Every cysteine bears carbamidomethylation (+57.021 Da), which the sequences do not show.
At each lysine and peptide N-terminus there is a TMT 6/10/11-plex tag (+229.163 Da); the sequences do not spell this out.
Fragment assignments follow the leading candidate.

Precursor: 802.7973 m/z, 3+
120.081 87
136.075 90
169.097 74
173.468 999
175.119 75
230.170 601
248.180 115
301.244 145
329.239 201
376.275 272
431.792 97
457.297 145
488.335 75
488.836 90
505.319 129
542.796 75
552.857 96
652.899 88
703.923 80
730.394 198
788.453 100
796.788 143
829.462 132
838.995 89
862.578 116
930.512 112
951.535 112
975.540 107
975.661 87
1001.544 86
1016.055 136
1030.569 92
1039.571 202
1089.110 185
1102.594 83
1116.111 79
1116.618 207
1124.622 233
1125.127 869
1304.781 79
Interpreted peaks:
  376.28 y(1) +K
  505.32 y(2) +E
  862.58 y(3) +K
  431.79 y(3)++
  975.66 y(4) +I
  488.34 y(4)++
  552.86 y(5)++ +E
  1304.78 y(7) +AE
  652.90 y(7)++
  839.00 y(11)++
  975.54 y(14)++ +SGE
  1039.57 y(15)++ +Q
  329.24 b(1) +V
  457.30 b(2) +Q
  730.39 b(5) +SGE
  829.46 b(6) +V
  930.51 b(7) +T
  1001.54 b(8) +A
  1102.59 b(9) +T
  951.54 b(14)++
  1016.06 b(15)++ +E
  1030.57 y(15)-H2O++
  301.24 a(1)
  796.79 p-H2O+++
  230.17 whole tag
  488.84 y(4)++ iso1
Top hit: VQSGEVTATAEEIKEK
Match probability: 0.99
PTMs: only the fixed ones
Precursor error: +3.3 ppm
Explained intensity: 53%
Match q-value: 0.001
Protein: Iron-sulfur cluster biogenesis chaperone, mitochondrial (CTHT_0033740, G0S5V3)
Position in protein: 613-628
Observed mass: 2405.370 Da

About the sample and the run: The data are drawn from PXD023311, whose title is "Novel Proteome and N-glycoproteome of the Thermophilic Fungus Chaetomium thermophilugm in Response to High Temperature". The biological source of the sample is Thermochaetoides thermophila. Recorded for this sample: strain: CGMCC 3.17990; material: mycelium; medium: CCM medium; time: 3 days growth; temperature: 30, 50 and 55 °C mixed in one TMT set; fraction: 4. Digest: trypsin. Mass spectrometer Q Exactive Plus, fragmentation HCD.